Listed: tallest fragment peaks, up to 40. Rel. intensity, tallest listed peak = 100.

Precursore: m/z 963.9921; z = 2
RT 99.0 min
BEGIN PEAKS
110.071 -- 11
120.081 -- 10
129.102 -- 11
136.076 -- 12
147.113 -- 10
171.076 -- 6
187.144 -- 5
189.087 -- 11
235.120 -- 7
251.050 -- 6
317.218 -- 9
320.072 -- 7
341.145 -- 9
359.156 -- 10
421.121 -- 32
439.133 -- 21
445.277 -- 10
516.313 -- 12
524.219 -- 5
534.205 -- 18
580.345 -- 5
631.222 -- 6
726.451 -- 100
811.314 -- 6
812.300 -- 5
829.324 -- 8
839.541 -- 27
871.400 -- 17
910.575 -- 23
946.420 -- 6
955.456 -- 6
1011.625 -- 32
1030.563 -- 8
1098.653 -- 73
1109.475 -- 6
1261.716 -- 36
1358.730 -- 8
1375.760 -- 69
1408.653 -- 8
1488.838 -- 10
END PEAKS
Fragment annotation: 147.11 y(1); 317.22 y(3); 445.28 y(4); 516.31 y(5); 726.45 y(7); 839.54 y(8); 910.58 y(9); 1011.63 y(10); 1098.65 y(11); 1261.72 y(12); 1375.76 y(13); 1488.84 y(14); 189.09 b(2); 439.13 b(4); 829.32 b(7); 129.10 y(1)-H2O; 1358.73 y(13)-NH3; 171.08 b(2)-H2O; 320.07 b(3)-H2O; 421.12 b(4)-H2O; 534.21 b(5)-H2O; 811.31 b(7)-H2O; 812.30 b(7)-NH3; 251.05 int(TC[Methylthio]); 580.35 int(PLAQGI); 136.08 imm Y
Putative peptide: STC[Methylthio]TINYSTALPLAQGIK
Posterior probability: 99%
Other candidates: none in contention
Modifications: methylthio (MMTS) blocking on C3
Elemental formula: C83H139N21O27S2
Calculated mass: 1925.9591 Da
From protein: Alpha-aminoadipic semialdehyde dehydrogenase (Aldh7a1, Q64057)
Residues: 520-537
Residues whose order the peaks leave open: S1-T2, C3-T4, P12-L13, G16-I17

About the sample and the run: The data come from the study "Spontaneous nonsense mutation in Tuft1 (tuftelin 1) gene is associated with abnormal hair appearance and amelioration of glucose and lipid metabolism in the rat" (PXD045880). The sample is from Rattus norvegicus. Sample details: strain: BXH6 recombinant inbred; material: liver; genotype: Tuft1 nonsense mutant. Digestion enzyme: trypsin. Setup: Orbitrap Exploris 480, HCD.